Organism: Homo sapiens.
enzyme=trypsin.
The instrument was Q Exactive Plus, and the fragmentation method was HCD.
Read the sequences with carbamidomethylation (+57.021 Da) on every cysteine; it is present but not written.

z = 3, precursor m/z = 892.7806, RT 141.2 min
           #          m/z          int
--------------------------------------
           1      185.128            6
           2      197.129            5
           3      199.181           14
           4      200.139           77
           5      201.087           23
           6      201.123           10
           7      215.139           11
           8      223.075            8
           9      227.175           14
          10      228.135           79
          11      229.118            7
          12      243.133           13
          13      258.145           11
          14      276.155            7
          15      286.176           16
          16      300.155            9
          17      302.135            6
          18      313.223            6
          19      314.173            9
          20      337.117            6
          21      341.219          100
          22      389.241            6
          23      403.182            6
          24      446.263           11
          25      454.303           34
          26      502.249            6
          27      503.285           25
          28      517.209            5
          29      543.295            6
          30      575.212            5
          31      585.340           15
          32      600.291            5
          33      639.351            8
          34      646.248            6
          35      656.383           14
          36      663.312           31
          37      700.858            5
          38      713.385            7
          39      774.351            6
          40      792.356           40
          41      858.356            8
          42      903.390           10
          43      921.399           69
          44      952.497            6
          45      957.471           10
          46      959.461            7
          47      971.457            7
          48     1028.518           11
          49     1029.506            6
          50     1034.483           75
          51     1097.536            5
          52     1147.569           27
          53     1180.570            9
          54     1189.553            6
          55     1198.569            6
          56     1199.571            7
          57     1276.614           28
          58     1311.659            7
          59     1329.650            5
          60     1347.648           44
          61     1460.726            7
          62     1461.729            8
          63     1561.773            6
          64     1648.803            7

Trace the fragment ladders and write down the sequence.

At charge 3+, a precursor m/z of 892.7806 gives a neutral mass of 2675.320 Da.

For the y series, read from the C-terminus and start from water plus a proton (19.018):
y2 276.155: +257.137 = a gap that may be E + K, or R + T (this step gives no order)
y3 389.241: +113.086 = L/I
y4 446.263: +57.022 = G
y5 503.285: +57.022 = G
y6 663.312: +160.027 = C(+57.02)
y7 792.356: +129.044 = E
y8 921.399: +129.043 = E
y9 1034.483: +113.084 = L/I
y10 1147.569: +113.086 = L/I
y11 1276.614: +129.045 = E
y12 1347.648: +71.034 = A
y13 1460.726: +113.078 = L/I
y14 1561.773: +101.047 = T
y15 1648.803: +87.030 = S
Subtract the last y ion from the whole peptide (MH+): 1027.52 = a gap (residues unknown)

b series, N-terminal end first, starting from the mass of a proton (1.007):
b2 228.135: +227.128 = a gap that may be A + R, or L/I + N, or Q + V (this step gives no order)
b3 341.219: +113.084 = L/I
b4 454.303: +113.084 = L/I
b5 585.340: +131.037 = M
b6 656.383: +71.043 = A
b(n) 957.471: +301.088 = a gap that may be D + W (this step gives no order)
b(n) 1028.518: +71.047 = A

Sequence with mass gaps: {227.128}LLMA{301.088}ASTLAELLEECGGL{257.137}. L stands for leucine or isoleucine, which have the same mass.

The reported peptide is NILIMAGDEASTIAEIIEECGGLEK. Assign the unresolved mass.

Gap 227.128 -> NI (227.127)
Gap 301.088 -> GDE (301.091)
Gap 257.137 -> EK (257.138)
Peptide mass: 2675.303 Da (calculated).

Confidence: confident, 99%
Peak identities: 185.128: internal IA, 197.129: internal TI-H2O, 199.181: internal IL-CO, 200.139: a2+, 201.087: internal EA, 215.139: internal TI, 227.175: internal IL, 228.135: b2+, 243.133: internal EI, 258.145: y2-H2O+, 276.155: y2+, 286.176: internal TIA, 300.155: internal GLE, 313.223: a3+, 314.173: internal IAE, 341.219: b3+, 389.241: y3+, 446.263: y4+, 454.303: b4+, 503.285: y5+, 585.340: b5+, 639.351: b6-NH3+, 656.383: b6+, 663.312: y6+, 774.351: y7-H2O+, 792.356: y7+, 903.390: y8-H2O+, 921.399: y8+, 957.471: b9+, 1028.518: b10+, 1034.483: y9+, 1097.536: b11-H2O+, 1147.569: y10+, 1198.569: b12-H2O+, 1199.571: b12-NH3+, 1276.614: y11+, 1311.659: b13-H2O+, 1347.648: y12+, 1460.726: y13+, 1461.729: y13+ isotope, 1561.773: y14+, 1648.803: y15+